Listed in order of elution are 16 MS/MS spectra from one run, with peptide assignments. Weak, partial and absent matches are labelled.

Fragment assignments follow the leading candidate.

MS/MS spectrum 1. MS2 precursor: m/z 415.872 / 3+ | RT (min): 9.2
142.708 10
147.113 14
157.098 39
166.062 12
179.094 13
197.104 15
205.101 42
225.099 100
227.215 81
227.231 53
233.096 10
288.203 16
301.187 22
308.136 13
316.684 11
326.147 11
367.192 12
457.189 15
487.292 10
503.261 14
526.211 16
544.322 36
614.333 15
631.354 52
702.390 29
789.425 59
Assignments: 147.11 y1; 301.19 y3; 544.32 y5; 631.35 y6; 702.39 y7; 789.43 y8; 225.10 b2; 326.15 b3; 457.19 b4; 308.14 b6²⁺; 614.33 y6-NH3; 526.21 b5-H2O; 197.10 a2; 205.10 int(TM-CO); 233.10 int(TM)
Suggested sequence: SHTMSASSRPGK 0.99
Molecular formula: C49H84N18O18S; Explained intensity: 62%; Protein: Lipase maturation factor (lmf2b, F1Q4Q4); Position in protein: 684-695; Observed mass: 1244.594 Da; Stretches of unproven order: S1-H2, S8-R9, P10-G11

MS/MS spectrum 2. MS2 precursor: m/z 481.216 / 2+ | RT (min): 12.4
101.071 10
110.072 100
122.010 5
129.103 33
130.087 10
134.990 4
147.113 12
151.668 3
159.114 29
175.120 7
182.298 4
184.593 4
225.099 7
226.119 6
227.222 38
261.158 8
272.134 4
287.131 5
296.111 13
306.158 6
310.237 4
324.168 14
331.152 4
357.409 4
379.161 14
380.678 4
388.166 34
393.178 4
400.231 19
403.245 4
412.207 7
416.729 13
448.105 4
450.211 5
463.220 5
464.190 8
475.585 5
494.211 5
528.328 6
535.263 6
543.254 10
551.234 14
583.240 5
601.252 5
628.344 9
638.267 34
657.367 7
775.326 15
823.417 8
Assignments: 147.11 y1; 296.11 y2; 494.21 y4; 551.23 y5; 638.27 y6; 775.33 y7; 388.17 y7²⁺; 324.17 b3; 129.10 y1-H2O; 130.09 y1-NH3; 379.16 y7-H2O²⁺; 306.16 b3-H2O; 450.21 b5-H2O; 159.11 a2; 225.10 int(HS); 110.07 Imm-H
Suggested sequence: SVHSGPTC[+45.9877]K 0.90
Protein: Large subunit GTPase 1 homolog (lsg1, Q6NY89); Position in protein: 357-365; Observed mass: 960.417 Da

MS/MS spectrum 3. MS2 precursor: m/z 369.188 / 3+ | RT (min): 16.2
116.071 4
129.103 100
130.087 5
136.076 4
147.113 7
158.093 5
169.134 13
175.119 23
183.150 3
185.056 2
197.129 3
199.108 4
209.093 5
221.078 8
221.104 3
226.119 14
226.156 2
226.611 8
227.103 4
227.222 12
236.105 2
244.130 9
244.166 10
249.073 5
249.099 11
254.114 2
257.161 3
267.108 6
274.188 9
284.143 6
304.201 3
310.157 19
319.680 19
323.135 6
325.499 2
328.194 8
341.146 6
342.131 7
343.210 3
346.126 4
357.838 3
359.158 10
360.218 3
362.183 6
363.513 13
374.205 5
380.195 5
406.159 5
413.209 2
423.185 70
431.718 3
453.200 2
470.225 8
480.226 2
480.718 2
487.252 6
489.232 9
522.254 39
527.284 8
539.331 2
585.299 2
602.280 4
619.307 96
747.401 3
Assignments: 175.12 y1; 274.19 y2; 423.19 y3; 522.25 y4; 619.31 y5; 310.16 y5²⁺; 747.40 y6; 374.21 y6²⁺; 431.72 y7²⁺; 489.23 y8²⁺; 244.13 b2; 359.16 b3; 487.25 b4; 158.09 y1-NH3; 257.16 y2-NH3; 406.16 y3-NH3; 602.28 y5-NH3; 480.23 y8-H2O²⁺; 480.72 y8-NH3²⁺; 226.12 b2-H2O; 227.10 b2-NH3; 341.15 b3-H2O; 342.13 b3-NH3; 470.23 b4-NH3; 284.14 b5-NH3²⁺; 363.51 p-NH3³⁺; 169.13 int(PV-CO); 197.13 int(PV); 221.08 int(VC[+45.9877]-CO); 226.16 int(KP); 249.07 int(VC[+45.9877]); 346.13 int(PVC[+45.9877])
Suggested sequence: KDDKPVC[+45.9877]VR 0.90
Protein: Four and a half LIM domains protein 1a isoform X1 (fhl1a, A0AC58H5X7); Position in protein: 63-71; Observed mass: 1104.542 Da

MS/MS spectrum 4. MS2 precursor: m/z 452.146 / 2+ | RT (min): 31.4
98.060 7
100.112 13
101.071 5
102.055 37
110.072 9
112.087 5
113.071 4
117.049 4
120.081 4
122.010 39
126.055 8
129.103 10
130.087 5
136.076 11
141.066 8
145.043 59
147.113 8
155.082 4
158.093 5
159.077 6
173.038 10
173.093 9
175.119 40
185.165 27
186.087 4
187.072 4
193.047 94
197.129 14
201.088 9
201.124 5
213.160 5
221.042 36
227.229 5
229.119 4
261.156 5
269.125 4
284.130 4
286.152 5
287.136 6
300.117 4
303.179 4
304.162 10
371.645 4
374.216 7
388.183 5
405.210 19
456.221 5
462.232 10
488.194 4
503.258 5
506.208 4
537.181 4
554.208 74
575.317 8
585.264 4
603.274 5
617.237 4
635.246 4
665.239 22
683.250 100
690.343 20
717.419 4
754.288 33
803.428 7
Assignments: 175.12 y1; 304.16 y2; 405.21 y3; 554.21 y4; 683.25 y5; 754.29 y6; 221.04 b2; 158.09 y1-NH3; 286.15 y2-H2O; 287.14 y2-NH3; 388.18 y3-NH3; 537.18 y4-NH3; 665.24 y5-H2O; 122.01 a1; 193.05 a2; 173.09 int(AE-CO); 201.09 int(AE); 102.06 Imm-E; 112.09 Imm-R-NH3
Suggested sequence: C[+45.9877]AEC[+45.9877]TER 0.90
Observed mass: 902.277 Da

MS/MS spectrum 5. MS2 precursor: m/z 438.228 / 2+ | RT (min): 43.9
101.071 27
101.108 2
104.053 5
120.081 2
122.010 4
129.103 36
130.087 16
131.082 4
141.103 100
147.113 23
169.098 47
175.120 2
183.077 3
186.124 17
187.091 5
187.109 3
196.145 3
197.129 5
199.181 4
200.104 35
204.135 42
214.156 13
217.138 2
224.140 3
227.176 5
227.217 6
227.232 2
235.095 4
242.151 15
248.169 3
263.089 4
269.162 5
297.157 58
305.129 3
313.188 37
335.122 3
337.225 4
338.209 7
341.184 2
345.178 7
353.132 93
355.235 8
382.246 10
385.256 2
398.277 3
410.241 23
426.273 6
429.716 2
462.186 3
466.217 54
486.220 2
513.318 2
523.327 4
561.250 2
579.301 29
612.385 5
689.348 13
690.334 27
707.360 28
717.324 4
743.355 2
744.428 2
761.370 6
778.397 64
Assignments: 147.11 y1; 204.14 y2; 353.13 y3; 466.22 y4; 579.30 y5; 707.36 y6; 778.40 y7; 169.10 b2; 297.16 b3; 410.24 b4; 523.33 b5; 129.10 y1-H2O; 130.09 y1-NH3; 186.12 y2-H2O; 187.11 y2-NH3; 335.12 y3-H2O; 690.33 y6-NH3; 761.37 y7-NH3; 141.10 a2; 269.16 a3; 382.25 a4; 429.72 p-NH3²⁺; 199.18 int(II-CO); 200.10 int(AQ); 214.16 int(QI-CO); 227.18 int(II); 235.10 int(IC[+45.9877]-CO); 242.15 int(QI); 263.09 int(IC[+45.9877]); 313.19 int(AQI); 355.24 int(QII); 426.27 int(AQII); 101.07 Imm-Q; 101.11 Imm-K
Suggested sequence: PAQIIC[+45.9877]GK 0.90
Protein: C-1-tetrahydrofolate synthase, cytoplasmic (mthfd1b, Q7ZVV5); Position in protein: 2-9; Observed mass: 874.441 Da

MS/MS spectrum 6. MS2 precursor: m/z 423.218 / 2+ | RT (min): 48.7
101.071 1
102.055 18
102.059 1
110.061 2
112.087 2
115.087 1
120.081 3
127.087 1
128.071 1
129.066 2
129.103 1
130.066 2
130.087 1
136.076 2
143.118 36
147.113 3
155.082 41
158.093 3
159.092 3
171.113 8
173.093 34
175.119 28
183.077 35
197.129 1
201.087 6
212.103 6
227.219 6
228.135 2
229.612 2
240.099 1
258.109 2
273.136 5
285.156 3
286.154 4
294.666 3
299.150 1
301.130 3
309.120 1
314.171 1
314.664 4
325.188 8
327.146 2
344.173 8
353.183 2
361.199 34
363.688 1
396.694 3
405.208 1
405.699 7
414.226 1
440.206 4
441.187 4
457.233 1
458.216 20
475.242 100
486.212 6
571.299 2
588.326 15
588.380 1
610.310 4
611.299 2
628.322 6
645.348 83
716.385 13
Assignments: 175.12 y1; 361.20 y2; 475.24 y3; 588.33 y4; 294.67 y4²⁺; 645.35 y5; 716.39 y6; 201.09 b2; 258.11 b3; 158.09 y1-NH3; 344.17 y2-NH3; 457.23 y3-H2O; 458.22 y3-NH3; 571.30 y4-NH3; 286.15 y4-NH3²⁺; 628.32 y5-NH3; 314.66 y5-NH3²⁺; 183.08 b2-H2O; 240.10 b3-H2O; 353.18 b4-H2O; 102.06 a1; 173.09 a2; 101.07 int(AG-CO); 129.07 int(AG); 143.12 int(GL-CO); 171.11 int(GL); 228.14 int(LN); 273.14 int(NW-CO); 285.16 int(GLN); 301.13 int(NW); 112.09 Imm-R-NH3; 159.09 Imm-W
Suggested sequence: EAGLNWR 0.99
Molecular formula: C37H56N12O11; Explained intensity: 80%; Protein: Eukaryotic translation initiation factor 4 gamma 1-like isoform X1 (eif4g1b, A0AC58HE06); Position in protein: 1490-1496; Observed mass: 844.421 Da; Stretches of unproven order: none

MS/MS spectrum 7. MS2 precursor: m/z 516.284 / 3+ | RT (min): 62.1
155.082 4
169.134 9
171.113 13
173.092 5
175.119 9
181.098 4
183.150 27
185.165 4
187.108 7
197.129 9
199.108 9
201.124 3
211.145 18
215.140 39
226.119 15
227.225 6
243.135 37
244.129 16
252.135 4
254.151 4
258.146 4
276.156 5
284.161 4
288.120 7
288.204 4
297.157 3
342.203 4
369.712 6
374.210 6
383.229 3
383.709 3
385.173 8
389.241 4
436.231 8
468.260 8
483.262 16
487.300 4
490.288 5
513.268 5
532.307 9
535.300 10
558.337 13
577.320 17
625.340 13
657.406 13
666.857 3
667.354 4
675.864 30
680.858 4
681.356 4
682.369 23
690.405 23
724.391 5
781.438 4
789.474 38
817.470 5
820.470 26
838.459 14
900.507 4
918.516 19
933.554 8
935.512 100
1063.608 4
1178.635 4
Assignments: 175.12 y1; 436.23 y3; 535.30 y4; 682.37 y5; 781.44 y6; 838.46 y7; 935.51 y8; 468.26 y8²⁺; 1063.61 y9; 532.31 y9²⁺; 1178.64 y10; 625.34 y11²⁺; 675.86 y12²⁺; 724.39 y13²⁺; 483.26 y13³⁺; 197.13 b2; 383.71 b8²⁺; 666.86 y12-H2O²⁺; 667.35 y12-NH3²⁺; 169.13 a2; 254.15 int(PGV); 288.12 int(TAD); 385.17 int(PTAD); 513.27 int(PTADK)
Suggested sequence: VPTADKPGVFVNFR 0.99
Molecular formula: C72H111N19O19; Explained intensity: 42%; Protein: Eukaryotic translation initiation factor 4 gamma 1-like isoform X1 (eif4g1b, A0AC58HE06); Position in protein: 888-901; Observed mass: 1545.830 Da; Stretches of unproven order: N12-F13
Probably mixed in: LEVLSTIEK/2 at m/z 516.30, with 243.14 b2; 276.16 y2; 342.20 b3; 389.24 y3; 490.29 y4; 577.32 y5; 690.41 y6; 789.47 y7; 918.52 y8

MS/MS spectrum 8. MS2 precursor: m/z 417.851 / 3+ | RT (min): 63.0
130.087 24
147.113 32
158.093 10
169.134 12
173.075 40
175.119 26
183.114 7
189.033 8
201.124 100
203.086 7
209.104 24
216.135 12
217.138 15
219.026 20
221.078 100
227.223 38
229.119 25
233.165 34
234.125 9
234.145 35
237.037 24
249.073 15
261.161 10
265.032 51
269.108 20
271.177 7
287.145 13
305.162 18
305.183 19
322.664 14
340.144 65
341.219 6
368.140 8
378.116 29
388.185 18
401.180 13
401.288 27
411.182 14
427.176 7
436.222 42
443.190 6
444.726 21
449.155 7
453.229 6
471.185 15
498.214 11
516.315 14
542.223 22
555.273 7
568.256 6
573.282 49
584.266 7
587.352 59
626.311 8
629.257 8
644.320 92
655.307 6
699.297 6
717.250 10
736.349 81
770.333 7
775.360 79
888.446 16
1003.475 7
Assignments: 147.11 y1; 234.15 y2; 305.18 y3; 436.22 y4; 573.28 y5; 287.15 y5²⁺; 644.32 y6; 322.66 y6²⁺; 775.36 y7; 388.19 y7²⁺; 888.45 y8; 444.73 y8²⁺; 1003.48 y9; 249.07 b2; 130.09 y1-NH3; 216.14 y2-H2O; 555.27 y5-H2O; 626.31 y6-H2O; 221.08 a2; 340.14 int(MAH); 378.12 int(C[+45.9877]DL); 411.18 int(AHMA); 427.18 int(HMAS); 453.23 int(LMAH); 471.19 int(MAHM)
Suggested sequence: VC[+45.9877]DLMAHMASK 0.90
Protein: Glyceraldehyde-3-phosphate dehydrogenase (gapdh, Q5XJ10); Position in protein: 322-332; Observed mass: 1250.531 Da

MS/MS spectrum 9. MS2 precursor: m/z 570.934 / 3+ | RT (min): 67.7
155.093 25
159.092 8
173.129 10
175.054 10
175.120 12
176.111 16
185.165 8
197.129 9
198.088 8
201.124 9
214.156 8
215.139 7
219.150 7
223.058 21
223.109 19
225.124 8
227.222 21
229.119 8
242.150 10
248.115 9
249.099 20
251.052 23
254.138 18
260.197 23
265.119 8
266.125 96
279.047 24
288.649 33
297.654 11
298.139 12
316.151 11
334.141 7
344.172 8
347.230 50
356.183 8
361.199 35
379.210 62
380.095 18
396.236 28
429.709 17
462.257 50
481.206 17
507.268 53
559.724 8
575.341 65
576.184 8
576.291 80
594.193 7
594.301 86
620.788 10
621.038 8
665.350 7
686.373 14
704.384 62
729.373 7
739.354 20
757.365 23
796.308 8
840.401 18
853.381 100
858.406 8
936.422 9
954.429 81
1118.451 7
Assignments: 260.20 y2; 347.23 y3; 462.26 y4; 575.34 y5; 704.38 y6; 853.38 y7; 954.43 y8; 266.13 b2; 379.21 b3; 507.27 b4; 254.14 b4²⁺; 594.30 b5; 297.65 b5²⁺; 757.37 b6; 858.41 b7; 429.71 b7²⁺; 686.37 y6-H2O; 936.42 y8-H2O; 248.12 b2-H2O; 249.10 b2-NH3; 361.20 b3-H2O; 576.29 b5-H2O; 288.65 b5-H2O²⁺; 739.35 b6-H2O; 840.40 b7-H2O; 1118.45 b9-H2O; 559.72 b9-H2O²⁺; 729.37 a6; 173.13 int(SL-CO); 201.12 int(SL); 214.16 int(QI-CO); 223.06 int(TC[+45.9877]-CO); 229.12 int(ID); 242.15 int(QI); 251.05 int(TC[+45.9877]); 265.12 int(YT); 279.05 int(C[+45.9877]E); 298.14 int(IDS-H2O); 316.15 int(IDS); 380.10 int(TC[+45.9877]E)
Suggested sequence: HQIQSYTC[+45.9877]EIDSLK 0.65; HQLQSYTC[+45.9877]EIDSLK 0.25
Observed mass: 1709.780 Da

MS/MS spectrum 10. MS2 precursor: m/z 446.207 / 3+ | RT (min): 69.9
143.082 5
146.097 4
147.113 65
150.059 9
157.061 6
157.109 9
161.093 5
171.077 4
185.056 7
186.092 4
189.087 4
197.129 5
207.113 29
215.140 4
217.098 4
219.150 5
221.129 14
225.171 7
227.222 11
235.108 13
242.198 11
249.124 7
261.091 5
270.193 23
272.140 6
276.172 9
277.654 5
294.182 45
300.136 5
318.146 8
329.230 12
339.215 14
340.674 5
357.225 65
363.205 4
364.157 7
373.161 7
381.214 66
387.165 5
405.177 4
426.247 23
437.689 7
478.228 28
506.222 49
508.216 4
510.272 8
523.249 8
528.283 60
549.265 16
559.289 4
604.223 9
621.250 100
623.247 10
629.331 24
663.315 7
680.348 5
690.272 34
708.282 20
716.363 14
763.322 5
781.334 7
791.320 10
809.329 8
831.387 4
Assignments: 147.11 y1; 294.18 y2; 381.21 y3; 528.28 y4; 629.33 y5; 716.36 y6; 831.39 y7; 270.19 b2; 357.23 b3; 506.22 b4; 621.25 b5; 708.28 b6; 809.33 b7; 276.17 y2-H2O; 363.21 y3-H2O; 510.27 y4-H2O; 339.22 b3-H2O; 604.22 b5-NH3; 690.27 b6-H2O; 791.32 b7-H2O; 242.20 a2; 329.23 a3; 478.23 a4; 781.33 a7; 161.09 int(ST-CO); 171.08 int(ST-H2O); 189.09 int(ST); 207.11 int(FS-CO); 217.10 int(FS-H2O); 221.13 int(TF-CO); 235.11 int(FS); 249.12 int(TF)
Suggested sequence: RLSC[+45.9877]DSTFSFK 0.90
Protein: Zygote arrest protein 1 (zar1, Q7T3T8); Position in protein: 316-326; Observed mass: 1335.599 Da

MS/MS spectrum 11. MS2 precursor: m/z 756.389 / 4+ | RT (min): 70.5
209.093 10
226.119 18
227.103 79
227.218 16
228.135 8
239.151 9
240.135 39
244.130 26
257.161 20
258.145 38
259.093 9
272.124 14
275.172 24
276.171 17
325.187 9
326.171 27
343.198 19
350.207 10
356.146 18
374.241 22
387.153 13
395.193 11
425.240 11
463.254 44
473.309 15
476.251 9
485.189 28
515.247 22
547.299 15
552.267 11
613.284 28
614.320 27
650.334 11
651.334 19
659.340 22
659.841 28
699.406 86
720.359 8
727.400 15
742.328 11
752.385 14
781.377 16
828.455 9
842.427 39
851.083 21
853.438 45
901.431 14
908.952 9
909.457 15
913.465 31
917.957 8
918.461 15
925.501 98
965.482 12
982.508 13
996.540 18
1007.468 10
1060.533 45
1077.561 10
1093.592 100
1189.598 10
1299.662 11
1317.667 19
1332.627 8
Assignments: 275.17 y2; 374.24 y3; 473.31 y4; 699.41 y6; 350.21 y6²⁺; 828.46 y7; 925.50 y8; 463.25 y8²⁺; 996.54 y9; 1093.59 y10; 547.30 y10²⁺; 853.44 y15²⁺; 917.96 y16²⁺; 244.13 b2; 343.20 b3; 515.25 b5; 614.32 b6; 727.40 b7; 842.43 b8; 913.47 b9; 1060.53 b10; 1317.67 b12; 659.34 b12²⁺; 901.43 b16²⁺; 965.48 b17²⁺; 257.16 y2-H2O; 258.15 y2-NH3; 908.95 y16-H2O²⁺; 226.12 b2-H2O; 227.10 b2-NH3; 325.19 b3-H2O; 326.17 b3-NH3; 1299.66 b12-H2O; 650.33 b12-H2O²⁺; 228.14 int(VQ); 259.09 int(EE); 272.12 int(DVG); 276.17 int(FK); 356.15 int(EPE); 387.15 int(DVGD); 395.19 int(PAPE); 425.24 int(PEVV); 476.25 int(AFKE); 485.19 int(EPEE); 552.27 int(PEPEV); 613.28 int(PEEEK); 651.33 int(PEPEVV); 659.84 b12²⁺ M+1; 909.46 y16-H2O²⁺ M+1; 918.46 y16²⁺ M+1
Suggested sequence: KDVGDVLDAFKEPEEEKPAPEPEVVQK 0.99
Molecular formula: C134H212N32O47; Explained intensity: 87%; Protein: Eukaryotic translation initiation factor 4 gamma 1a isoform X1 (eif4g1a, A0A8M3B020); Position in protein: 564-590; Observed mass: 3021.527 Da; Stretches of unproven order: K1-D2, G4-D5, P13-E16, P22-E23, Q26-K27

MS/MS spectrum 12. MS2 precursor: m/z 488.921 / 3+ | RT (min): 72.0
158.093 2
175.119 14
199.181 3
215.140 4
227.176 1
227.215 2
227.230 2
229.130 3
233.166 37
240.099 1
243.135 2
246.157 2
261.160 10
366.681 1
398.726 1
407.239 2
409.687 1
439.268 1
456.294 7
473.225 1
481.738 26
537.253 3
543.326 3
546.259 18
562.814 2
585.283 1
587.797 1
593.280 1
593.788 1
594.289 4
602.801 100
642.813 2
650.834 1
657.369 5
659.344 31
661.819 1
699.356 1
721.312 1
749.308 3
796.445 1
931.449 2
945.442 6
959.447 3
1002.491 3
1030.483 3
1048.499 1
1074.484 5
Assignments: 175.12 y1; 246.16 y2; 456.29 y4; 543.33 y5; 657.37 y6; 407.24 y7²⁺; 481.74 y8²⁺; 546.26 y9²⁺; 602.80 y10²⁺; 659.34 y11²⁺; 261.16 b2; 158.09 y1-NH3; 229.13 y2-NH3; 439.27 y4-NH3; 796.45 y7-NH3; 398.73 y7-NH3²⁺; 945.44 y8-NH3; 473.23 y8-NH3²⁺; 1074.48 y9-NH3; 537.25 y9-H2O²⁺; 594.29 y10-NH3²⁺; 650.83 y11-NH3²⁺; 233.17 a2; 199.18 int(LL-CO); 215.14 int(LE-CO); 227.18 int(LL); 243.14 int(LE)
Suggested sequence: FLLEC[+45.9877]RNSPIAR 0.90
Protein: Eukaryotic translation initiation factor 4E-binding protein 3 (eif4ebp3, Q5U3D2); Position in protein: 53-64; Observed mass: 1463.741 Da

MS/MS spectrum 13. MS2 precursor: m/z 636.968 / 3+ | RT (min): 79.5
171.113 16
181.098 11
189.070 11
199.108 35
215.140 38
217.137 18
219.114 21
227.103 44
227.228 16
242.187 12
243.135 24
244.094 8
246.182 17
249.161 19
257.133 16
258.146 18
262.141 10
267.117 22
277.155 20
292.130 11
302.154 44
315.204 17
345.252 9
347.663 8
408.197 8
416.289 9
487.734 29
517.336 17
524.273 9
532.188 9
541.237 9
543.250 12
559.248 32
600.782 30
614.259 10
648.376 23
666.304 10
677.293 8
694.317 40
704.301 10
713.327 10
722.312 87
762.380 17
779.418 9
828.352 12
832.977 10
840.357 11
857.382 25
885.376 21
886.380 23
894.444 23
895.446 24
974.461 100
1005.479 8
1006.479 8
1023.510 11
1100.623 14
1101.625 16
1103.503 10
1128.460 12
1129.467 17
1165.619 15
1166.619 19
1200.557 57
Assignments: 262.14 y2; 524.27 y4; 762.38 y6; 974.46 y8; 487.73 y8²⁺; 1103.50 y9; 1200.56 y10; 600.78 y10²⁺; 666.30 y11²⁺; 171.11 b2; 302.15 b3; 543.25 y9-H2O²⁺; 408.20 int(MLY); 614.26 int(PDTHY); 677.29 int(PEPDTH); 713.33 int(PDTHYV)
Suggested sequence: LGMLYMPEPDTHYVDK 0.99
Molecular formula: C86H129N19O26S2; Explained intensity: 29%; Protein: NADH dehydrogenase [ubiquinone] 1 alpha subcomplex subunit 10, mitochondrial (ndufa10, Q6PBM0); Position in protein: 81-96; Observed mass: 1907.882 Da; Stretches of unproven order: L1-G2, L4-Y5, P9-D10, T11-H12, Y13-V14, D15-K16
Probably mixed in: ERGESYYQDMMTAVVK/3 at m/z 636.30, with 246.18 y2; 345.25 y3; 416.29 y4; 517.34 y5; 559.25 b5; 648.38 y6; 722.31 b6; 779.42 y7; 885.38 b7; 894.44 y8; 1128.46 b9

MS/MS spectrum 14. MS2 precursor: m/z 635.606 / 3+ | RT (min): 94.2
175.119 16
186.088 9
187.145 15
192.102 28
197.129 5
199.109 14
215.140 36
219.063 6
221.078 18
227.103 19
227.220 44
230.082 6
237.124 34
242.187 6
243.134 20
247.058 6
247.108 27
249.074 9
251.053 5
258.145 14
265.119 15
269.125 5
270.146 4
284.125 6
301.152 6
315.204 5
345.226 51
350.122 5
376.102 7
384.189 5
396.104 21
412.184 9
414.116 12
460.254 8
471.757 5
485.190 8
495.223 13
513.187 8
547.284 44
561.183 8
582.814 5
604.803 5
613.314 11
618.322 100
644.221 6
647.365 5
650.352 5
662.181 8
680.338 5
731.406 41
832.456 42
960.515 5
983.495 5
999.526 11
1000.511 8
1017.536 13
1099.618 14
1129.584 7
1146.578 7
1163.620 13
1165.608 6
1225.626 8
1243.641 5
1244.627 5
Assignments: 175.12 y1; 345.23 y3; 460.25 y4; 547.28 y5; 618.32 y6; 731.41 y7; 832.46 y8; 960.52 y9; 1017.54 y10; 1146.58 y11; 1243.64 y12; 265.12 b2; 414.12 b3; 513.19 b4; 662.18 b5; 301.15 y6-NH3²⁺; 471.76 y9-H2O²⁺; 999.53 y10-H2O; 1000.51 y10-NH3; 1225.63 y12-H2O; 613.31 y12-H2O²⁺; 247.11 b2-H2O; 396.10 b3-H2O; 237.12 a2; 485.19 a4; 186.09 int(GQ); 187.15 int(TL-CO); 197.13 int(TL-H2O); 199.11 int(PE-CO); 215.14 int(TL); 219.06 int(C[+45.9877]P-CO); 221.08 int(C[+45.9877]V-CO); 227.10 int(PE); 247.06 int(C[+45.9877]P); 249.07 int(C[+45.9877]V); 251.05 int(TC[+45.9877]); 284.13 int(PEG); 350.12 int(TC[+45.9877]V); 376.10 int(C[+45.9877]PE); 412.18 int(PEGQ)
Suggested sequence: YTC[+45.9877]VC[+45.9877]PEGQTLASDGLR 0.90
Protein: Very low-density lipoprotein receptor (vldlr, A0A8M2B1M8); Position in protein: 728-744; Observed mass: 1903.796 Da

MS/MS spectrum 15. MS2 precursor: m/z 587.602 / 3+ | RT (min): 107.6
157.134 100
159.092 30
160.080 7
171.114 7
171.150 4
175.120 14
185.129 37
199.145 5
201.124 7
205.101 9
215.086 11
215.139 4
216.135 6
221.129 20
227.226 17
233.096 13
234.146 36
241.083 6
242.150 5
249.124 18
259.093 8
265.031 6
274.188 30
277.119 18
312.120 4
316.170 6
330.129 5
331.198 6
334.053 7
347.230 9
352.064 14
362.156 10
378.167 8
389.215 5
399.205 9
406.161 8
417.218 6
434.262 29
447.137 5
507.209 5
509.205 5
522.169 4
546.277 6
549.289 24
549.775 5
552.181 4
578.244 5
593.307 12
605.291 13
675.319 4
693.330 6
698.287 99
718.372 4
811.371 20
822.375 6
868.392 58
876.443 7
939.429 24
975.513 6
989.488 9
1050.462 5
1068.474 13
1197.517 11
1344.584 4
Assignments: 234.15 y2; 347.23 y3; 434.26 y4; 549.29 y5; 698.29 y6; 811.37 y7; 868.39 y8; 939.43 y9; 1068.47 y10; 1197.52 y11; 1344.58 y12; 185.13 b2; 316.17 b3; 417.22 b4; 693.33 b6; 822.38 b7; 216.14 y2-H2O; 1050.46 y10-H2O; 399.21 b4-H2O; 546.28 b5-H2O; 675.32 b6-H2O; 157.13 a2; 171.11 int(GL); 201.12 int(SL); 205.10 int(MT-CO); 215.09 int(MT-H2O); 221.13 int(TF-CO); 233.10 int(MT); 241.08 int(EE-H2O); 242.15 int(AGL); 249.12 int(TF); 259.09 int(EE); 265.03 int(C[+45.9877]D); 277.12 int(FE); 312.12 int(EEA-H2O); 330.13 int(EEA); 334.05 int(C[+45.9877]DS-H2O); 352.06 int(C[+45.9877]DS); 378.17 int(TFE); 406.16 int(FEE); 507.21 int(TFEE); 509.21 int(MTFE)
Suggested sequence: AIMTFEEAGLC[+45.9877]DSLSK 0.90
Protein: Probable ATP-dependent RNA helicase DDX4 isoform X1 (ddx4, A0AC58GIH0); Position in protein: 355-370; Observed mass: 1759.784 Da

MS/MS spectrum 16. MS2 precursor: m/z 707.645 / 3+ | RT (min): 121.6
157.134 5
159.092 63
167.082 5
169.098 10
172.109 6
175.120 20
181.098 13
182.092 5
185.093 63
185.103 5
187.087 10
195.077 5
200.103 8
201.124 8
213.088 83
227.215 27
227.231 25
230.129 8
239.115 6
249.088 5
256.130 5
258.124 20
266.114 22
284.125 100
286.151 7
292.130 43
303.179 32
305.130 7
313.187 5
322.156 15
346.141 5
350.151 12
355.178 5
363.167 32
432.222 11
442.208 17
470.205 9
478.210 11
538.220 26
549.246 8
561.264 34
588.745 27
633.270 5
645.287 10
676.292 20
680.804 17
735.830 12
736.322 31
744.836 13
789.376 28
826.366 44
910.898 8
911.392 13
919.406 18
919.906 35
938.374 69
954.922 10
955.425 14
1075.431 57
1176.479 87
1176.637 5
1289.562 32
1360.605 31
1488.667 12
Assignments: 175.12 y1; 303.18 y2; 432.22 y3; 561.26 y4; 676.29 y5; 789.38 y6; 938.37 y7; 1075.43 y8; 538.22 y8²⁺; 1176.48 y9; 588.75 y9²⁺; 1289.56 y10; 645.29 y10²⁺; 1360.61 y11; 680.80 y11²⁺; 1488.67 y12; 744.84 y12²⁺; 826.37 y13²⁺; 919.41 y14²⁺; 954.92 y15²⁺; 213.09 b2; 284.13 b3; 470.21 b4; 633.27 b5; 286.15 y2-NH3; 735.83 y12-H2O²⁺; 736.32 y12-NH3²⁺; 910.90 y14-NH3²⁺; 195.08 b2-H2O; 266.11 b3-H2O; 185.09 a2; 256.13 a3; 442.21 a4; 169.10 int(PA); 172.11 int(QA-CO); 200.10 int(QA); 230.13 int(AW-CO); 239.12 int(TH); 258.12 int(AW); 292.13 int(YQ); 313.19 int(QAI); 322.16 int(WY-CO); 350.15 int(WY); 355.18 int(PAW); 363.17 int(YQA); 478.21 int(WYQ); 549.25 int(AWYQ); 159.09 Imm-W; 911.39 y14-NH3²⁺ M+1; 919.91 y14²⁺ M+1; 955.43 y15²⁺ M+1
Suggested sequence: DPAWYQAITHC[+45.9877]LDEEQR 0.90
Protein: Importin-7 (ipo7, Q6NYN3); Position in protein: 974-990; Observed mass: 2119.913 Da

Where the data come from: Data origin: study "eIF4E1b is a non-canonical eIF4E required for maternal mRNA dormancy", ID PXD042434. The origin of the sample is Danio rerio. The study asks how the germline-specific cap-binding protein eIF4E1b stores and represses maternal mRNAs in zebrafish. Interaction partners were identified by anti-GFP immunoprecipitation with mass spectrometry from oocytes and embryos expressing GFP-tagged eIF4E1b or eIF4E1c, with wild-type lysates as bead controls. TMT proteomics of embryo stages and proteomics of mutant gonads were also performed. Proteolysis was carried out with trypsin. The peptide ions were fragmented by HCD.